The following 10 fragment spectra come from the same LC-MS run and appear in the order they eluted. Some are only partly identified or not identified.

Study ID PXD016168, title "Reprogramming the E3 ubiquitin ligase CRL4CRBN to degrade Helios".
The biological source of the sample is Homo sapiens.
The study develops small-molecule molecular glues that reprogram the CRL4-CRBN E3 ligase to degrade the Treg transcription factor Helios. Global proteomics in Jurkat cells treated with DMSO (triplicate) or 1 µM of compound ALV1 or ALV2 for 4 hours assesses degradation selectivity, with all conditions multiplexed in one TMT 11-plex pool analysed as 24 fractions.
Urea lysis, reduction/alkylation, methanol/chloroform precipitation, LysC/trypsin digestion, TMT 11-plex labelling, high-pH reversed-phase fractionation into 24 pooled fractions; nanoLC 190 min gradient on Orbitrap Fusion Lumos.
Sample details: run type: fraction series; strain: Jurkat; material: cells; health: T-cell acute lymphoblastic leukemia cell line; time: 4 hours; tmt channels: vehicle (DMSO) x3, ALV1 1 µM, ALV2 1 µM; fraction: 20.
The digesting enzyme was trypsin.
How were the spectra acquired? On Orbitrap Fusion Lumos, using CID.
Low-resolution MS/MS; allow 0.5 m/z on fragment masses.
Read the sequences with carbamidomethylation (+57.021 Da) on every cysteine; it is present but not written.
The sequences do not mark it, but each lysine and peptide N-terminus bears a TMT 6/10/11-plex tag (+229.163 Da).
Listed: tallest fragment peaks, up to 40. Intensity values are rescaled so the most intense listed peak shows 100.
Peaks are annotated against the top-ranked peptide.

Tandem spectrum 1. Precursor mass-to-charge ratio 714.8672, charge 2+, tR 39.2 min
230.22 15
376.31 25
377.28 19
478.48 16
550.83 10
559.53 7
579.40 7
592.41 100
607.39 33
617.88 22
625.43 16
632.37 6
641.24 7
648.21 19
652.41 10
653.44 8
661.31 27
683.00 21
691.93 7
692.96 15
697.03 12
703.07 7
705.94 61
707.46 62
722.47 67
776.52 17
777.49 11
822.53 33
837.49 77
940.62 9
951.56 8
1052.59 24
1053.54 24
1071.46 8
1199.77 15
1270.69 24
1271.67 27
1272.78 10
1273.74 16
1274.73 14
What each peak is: 592.41 y3, 837.49 b5, 722.47 b4, 707.46 y4, 705.94 p-H2O++, 822.53 y5, 607.39 b3, 376.31 y1, 1052.59 y7, 1053.54 b7, 377.28 b1, 478.48 b2, 951.56 y6, 579.40 a3
Assignment: FTEN[+0.9840]DSEK
P(correct): 99%
Molecular formula: C56[13C]8H99N11[15N]2O23
Order not shown by the fragments: S6-E7

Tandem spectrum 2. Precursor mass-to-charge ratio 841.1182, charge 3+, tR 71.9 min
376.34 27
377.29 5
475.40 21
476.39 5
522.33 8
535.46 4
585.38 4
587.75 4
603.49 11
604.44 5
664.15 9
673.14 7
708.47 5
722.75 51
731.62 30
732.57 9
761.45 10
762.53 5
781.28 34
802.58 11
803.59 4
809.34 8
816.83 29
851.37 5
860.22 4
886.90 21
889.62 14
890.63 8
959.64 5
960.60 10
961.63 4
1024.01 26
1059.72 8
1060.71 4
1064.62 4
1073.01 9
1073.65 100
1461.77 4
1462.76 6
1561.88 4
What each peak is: 722.75 b12-H2O++, 781.28 b13++ or y13++, 731.62 y4 or b12++, 816.83 b14++, 376.34 y1, 475.40 y2, 886.90 b16-H2O++ or b16-NH3++, 889.62 y6, 603.49 y3, 802.58 y5, 761.45 b5, 960.60 y7, 1073.01 b19++, 1059.72 y8, 890.63 y6 M+1, 673.14 b11-H2O++, 476.39 y2 M+1, 762.53 b5 M+1, 708.47 y12-H2O++, 377.29 y1 M+1, 803.59 y5 M+1, 1461.77 b12, 1561.88 y13, 961.63 y7 M+1, 860.22 b15++, 585.38 y3-H2O, 1060.71 y8 M+1, 535.46 b3
Assignment: SM[+15.9949]APEPTQSSTVVASAQQVK at M+1
P(correct): 75%
Also possible: SM[+15.9949]APEPTQ[+0.9840]SSTVVASAQQVK [20%]

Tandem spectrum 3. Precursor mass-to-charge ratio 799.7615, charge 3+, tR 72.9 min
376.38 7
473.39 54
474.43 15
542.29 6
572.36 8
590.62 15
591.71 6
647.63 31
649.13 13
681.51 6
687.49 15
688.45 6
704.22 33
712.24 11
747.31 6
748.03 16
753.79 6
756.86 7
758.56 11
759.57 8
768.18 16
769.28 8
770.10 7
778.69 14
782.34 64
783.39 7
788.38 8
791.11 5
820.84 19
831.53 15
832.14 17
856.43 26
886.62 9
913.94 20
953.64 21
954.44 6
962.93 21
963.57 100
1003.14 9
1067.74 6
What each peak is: 473.39 y2, 962.93 b17++, 913.94 b16++, 820.84 b14++, 687.49 y4, 474.43 y2 M+1, 649.13 b10++, 758.56 y5, 886.62 y6, 572.36 y3, 376.38 y1, 688.45 y4 M+1
Assignment: ELHTADSVVN[+0.9840]GSAQADVPK
P(correct): 45%
Also possible: other [55%]

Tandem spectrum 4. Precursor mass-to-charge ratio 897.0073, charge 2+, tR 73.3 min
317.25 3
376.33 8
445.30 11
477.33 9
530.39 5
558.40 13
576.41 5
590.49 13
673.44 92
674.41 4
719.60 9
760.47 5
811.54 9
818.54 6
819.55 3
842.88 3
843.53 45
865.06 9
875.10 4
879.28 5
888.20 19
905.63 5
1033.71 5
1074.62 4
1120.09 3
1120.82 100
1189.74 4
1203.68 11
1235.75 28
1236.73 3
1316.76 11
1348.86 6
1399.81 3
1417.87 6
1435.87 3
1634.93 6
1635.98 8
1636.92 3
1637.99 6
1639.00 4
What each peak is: 1120.82 y8, 673.44 b4, 1235.75 y9, 888.20 p-H2O++, 590.49 y3, 558.40 b3, 1203.68 b9, 1316.76 b10, 445.30 b2, 477.33 y2, 719.60 y4, 376.33 y1, 818.54 y5, 1348.86 y10, 1417.87 b11, 905.63 y6, 530.39 a3, 1033.71 y7, 760.47 b5, 1074.62 b8, 674.41 b4 M+1, 317.25 b1, 1399.81 b11-H2O, 819.55 y5 M+1, 1236.73 y9 M+1
Assignment: SQLN[+0.9840]SQSVEITK
P(correct): 99%
Molecular formula: C71[13C]8H135N17[15N]2O27
Order not shown by the fragments: none

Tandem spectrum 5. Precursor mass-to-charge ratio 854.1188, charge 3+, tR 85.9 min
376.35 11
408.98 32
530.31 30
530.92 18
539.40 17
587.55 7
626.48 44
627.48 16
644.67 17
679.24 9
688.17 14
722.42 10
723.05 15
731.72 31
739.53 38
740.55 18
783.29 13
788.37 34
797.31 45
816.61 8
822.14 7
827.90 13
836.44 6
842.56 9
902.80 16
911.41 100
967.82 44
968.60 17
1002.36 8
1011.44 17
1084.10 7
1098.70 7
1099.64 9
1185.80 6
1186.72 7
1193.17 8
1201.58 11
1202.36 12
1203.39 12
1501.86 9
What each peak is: 911.41 b12++, 797.31 b10++, 626.48 y3, 967.82 b13++ or y6, 739.53 y4, 408.98 b3++, 731.72 b9++, 530.31 b5++, 740.55 y4 M+1, 644.67 b7++, 1011.44 b14++, 539.40 y2, 627.48 y3 M+1, 688.17 b8++, 376.35 y1, 722.42 b9-H2O++ or y4-NH3, 816.61 b3, 1098.70 y7, 836.44 y5-H2O, 1185.80 y8
Assignment: KNDQDNNSSMIDISYK at M+1
P(correct): 50%
Also possible: KNDQDNN[+0.9840]SSMIDISYK [25%]; KNDQDN[+0.9840]NSSMIDISYK [20%]

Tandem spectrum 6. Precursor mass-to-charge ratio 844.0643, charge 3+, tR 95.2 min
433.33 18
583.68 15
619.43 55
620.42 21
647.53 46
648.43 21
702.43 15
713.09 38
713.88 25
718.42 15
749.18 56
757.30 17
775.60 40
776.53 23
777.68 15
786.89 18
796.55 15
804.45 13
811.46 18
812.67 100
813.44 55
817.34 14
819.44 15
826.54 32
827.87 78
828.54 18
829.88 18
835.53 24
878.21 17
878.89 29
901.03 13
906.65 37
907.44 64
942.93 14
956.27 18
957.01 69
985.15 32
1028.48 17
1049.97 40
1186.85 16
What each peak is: 812.67 b11++, 619.43 y4, 647.53 b8++, 775.60 y6, 713.09 b9++, 906.65 y7 or b13++, 776.53 y6 M+1, 620.42 y4 M+1, 828.54 b4, 433.33 y2, 956.27 b14++, 878.21 b12++, 1028.48 b6, 718.42 y5, 583.68 b7++
Assignment: DCCYSIHQMAQMGVGEGK at M+1
P(correct): 90%
Also possible: DCCYSIHQ[+0.9840]MAQMGVGEGK [5%]
Molecular formula: C99[13C]8H171N27[15N]2O33S4
Order not shown by the fragments: D1-Y4, S5-I6, A10-Q11, G15-E16, G17-K18

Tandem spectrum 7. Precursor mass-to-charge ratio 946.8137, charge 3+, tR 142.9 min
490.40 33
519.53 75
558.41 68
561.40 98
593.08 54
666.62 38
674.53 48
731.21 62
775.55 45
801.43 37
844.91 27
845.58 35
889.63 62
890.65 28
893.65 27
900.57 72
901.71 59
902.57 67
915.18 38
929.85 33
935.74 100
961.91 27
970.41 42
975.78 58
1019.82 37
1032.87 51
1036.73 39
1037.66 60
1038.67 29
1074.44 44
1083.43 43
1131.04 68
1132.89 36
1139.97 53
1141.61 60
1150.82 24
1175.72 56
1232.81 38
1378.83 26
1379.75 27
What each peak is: 561.40 y3, 519.53 b7++, 900.57 b6, 558.41 b3, 731.21 b10++, 889.63 y6, 1037.66 b7, 975.78 b14++, 593.08 b8++, 1139.97 b17++, 1032.87 b15++, 674.53 y4, 775.55 y5, 1083.43 b16++, 970.41 y14++, 1036.73 y7, 666.62 b9++, 801.43 b5, 1019.82 y15++, 490.40 y2, 1038.67 b7 M+1, 890.65 y6 M+1, 844.91 b12++, 961.91 y14-NH3++, 1379.75 y10 M+1, 1378.83 y10, 1150.82 y8
Assignment: NVN[+0.9840]NEVHFFENNNFNTIANK
P(correct): 45%
Also possible: N[+0.9840]VNNEVHFFENNNFNTIANK [35%]; NVNN[+0.9840]EVHFFENNNFNTIANK [20%]

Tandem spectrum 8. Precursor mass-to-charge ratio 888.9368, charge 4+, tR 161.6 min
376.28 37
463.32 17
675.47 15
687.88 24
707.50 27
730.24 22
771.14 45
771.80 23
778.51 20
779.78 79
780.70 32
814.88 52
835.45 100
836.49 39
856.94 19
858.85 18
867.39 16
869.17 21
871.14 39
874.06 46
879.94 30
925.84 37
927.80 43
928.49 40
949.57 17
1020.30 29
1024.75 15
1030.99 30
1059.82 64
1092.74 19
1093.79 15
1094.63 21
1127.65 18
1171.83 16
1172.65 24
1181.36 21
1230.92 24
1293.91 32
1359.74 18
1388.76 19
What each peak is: 835.45 y6, 779.78 b12++, 927.80 b15++, 836.49 y6 M+1, 376.28 y1, 1020.30 b17++, 707.50 y4, 778.51 y5, 1092.74 y9, 463.32 y2, 1171.83 b20-H2O++
Assignment: DHASSM[+15.9949]PNAESWPVVGQFSSVGSLGADESK at M+2
P(correct): 85%
Also possible: other [15%]
Molecular formula: C147[13C]8H238N38[15N]2O53S
Order not shown by the fragments: D1-W12, P13-V15, G16-Q17, F18-V21, G22-L24, D27-E28

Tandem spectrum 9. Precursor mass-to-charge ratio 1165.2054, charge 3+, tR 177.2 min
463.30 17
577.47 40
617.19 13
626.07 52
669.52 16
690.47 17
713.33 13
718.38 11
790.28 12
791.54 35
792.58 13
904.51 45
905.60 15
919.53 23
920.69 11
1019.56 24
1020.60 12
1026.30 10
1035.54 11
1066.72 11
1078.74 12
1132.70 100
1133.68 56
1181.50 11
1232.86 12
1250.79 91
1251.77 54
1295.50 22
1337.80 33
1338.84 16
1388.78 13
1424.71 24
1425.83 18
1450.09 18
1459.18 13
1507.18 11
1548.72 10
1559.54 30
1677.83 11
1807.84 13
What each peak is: 1132.70 b8, 1250.79 y9, 1133.68 b8 M+1, 1251.77 y9 M+1, 626.07 y9++, 904.51 b6, 577.47 y3, 791.54 y5, 1337.80 y10, 1559.54 b26++, 1424.71 y11, 1019.56 b7, 919.53 y6, 1295.50 y21++, 1425.83 y11 M+1, 463.30 y2, 690.47 y4, 669.52 y10++, 1338.84 y10 M+1, 905.60 b6 M+1, 792.58 y5 M+1, 1078.74 b17++, 1020.60 b7 M+1, 718.38 b5, 1181.50 y19++, 920.69 y6 M+1, 1066.72 y7, 1677.83 b13, 1548.72 b12
Assignment: NTSDAWDIGDDEEEDFSSPSFQTLNSK at M+1
P(correct): 98%
Molecular formula: C144[13C]8H224N34[15N]2O58
Order not shown by the fragments: N1-A5, G9-E12, E14-F16, P19-S20

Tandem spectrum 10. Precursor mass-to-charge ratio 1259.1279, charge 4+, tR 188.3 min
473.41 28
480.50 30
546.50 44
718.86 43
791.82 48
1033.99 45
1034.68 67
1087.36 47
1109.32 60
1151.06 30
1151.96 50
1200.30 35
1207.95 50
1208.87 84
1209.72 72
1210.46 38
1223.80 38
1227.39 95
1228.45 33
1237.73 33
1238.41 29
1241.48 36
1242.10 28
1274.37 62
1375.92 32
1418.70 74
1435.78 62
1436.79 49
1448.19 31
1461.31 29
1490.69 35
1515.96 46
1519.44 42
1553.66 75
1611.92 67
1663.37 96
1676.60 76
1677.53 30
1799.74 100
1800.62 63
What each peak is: 1208.87 y9, 1553.66 y25++, 1209.72 y9 M+1, 1435.78 y11, 1151.96 y8, 1436.79 y11 M+1, 791.82 b11++, 546.50 y3, 1200.30 y19++, 480.50 b5++, 1151.06 b17++
Assignment: TASIKPEVALLDTQDMENMSDDDGWEFVNLGDQQSFGIK at M+2
P(correct): 65%
Also possible: TASIKPEVALLDTQDMEN[+0.9840]MSDDDGWEFVNLGDQQSFGIK at M+1 [10%]; TASIKPEVALLDTQDMENMSDDDGWEFVN[+0.9840]LGDQQSFGIK at M+1 [5%]; other [20%]